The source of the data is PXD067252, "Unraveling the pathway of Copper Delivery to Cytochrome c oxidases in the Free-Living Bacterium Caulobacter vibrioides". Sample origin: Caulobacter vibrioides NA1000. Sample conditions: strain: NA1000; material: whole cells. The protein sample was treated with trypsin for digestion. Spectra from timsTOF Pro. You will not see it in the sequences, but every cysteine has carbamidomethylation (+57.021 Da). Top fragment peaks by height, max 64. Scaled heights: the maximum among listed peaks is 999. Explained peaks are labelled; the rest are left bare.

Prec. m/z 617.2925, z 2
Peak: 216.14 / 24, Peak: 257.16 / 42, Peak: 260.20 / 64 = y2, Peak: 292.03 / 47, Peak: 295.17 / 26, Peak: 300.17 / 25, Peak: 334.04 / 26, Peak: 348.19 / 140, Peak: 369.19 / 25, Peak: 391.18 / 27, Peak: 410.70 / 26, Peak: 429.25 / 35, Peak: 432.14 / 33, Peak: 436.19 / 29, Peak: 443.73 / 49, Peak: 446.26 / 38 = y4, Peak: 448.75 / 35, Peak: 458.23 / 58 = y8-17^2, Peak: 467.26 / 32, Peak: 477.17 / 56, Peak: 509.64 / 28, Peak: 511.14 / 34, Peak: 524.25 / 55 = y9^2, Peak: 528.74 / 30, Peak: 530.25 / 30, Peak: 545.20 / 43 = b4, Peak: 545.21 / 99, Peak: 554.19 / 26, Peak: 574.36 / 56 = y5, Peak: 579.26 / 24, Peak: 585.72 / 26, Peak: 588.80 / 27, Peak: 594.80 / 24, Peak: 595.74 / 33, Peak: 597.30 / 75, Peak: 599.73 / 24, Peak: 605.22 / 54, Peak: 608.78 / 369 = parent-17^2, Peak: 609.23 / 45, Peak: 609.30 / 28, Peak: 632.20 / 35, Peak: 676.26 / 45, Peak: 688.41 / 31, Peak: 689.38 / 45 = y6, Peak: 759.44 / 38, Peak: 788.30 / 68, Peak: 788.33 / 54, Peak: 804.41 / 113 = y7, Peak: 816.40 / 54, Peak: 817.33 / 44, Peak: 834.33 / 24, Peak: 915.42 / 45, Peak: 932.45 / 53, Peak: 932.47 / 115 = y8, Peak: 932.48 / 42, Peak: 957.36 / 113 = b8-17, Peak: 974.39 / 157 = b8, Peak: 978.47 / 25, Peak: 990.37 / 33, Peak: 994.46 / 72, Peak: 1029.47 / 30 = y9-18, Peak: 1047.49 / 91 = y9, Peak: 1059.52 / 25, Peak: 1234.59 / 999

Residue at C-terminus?
Lysine [K].

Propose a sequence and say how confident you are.
WDQDDKADLK (confident)

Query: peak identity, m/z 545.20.
The signal at m/z 545.20 is annotated b4: the first 4 residues (WDQD), charge 1+.

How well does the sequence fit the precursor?
Taking 617.2909 as the calculated m/z, the error equals +2.5 ppm.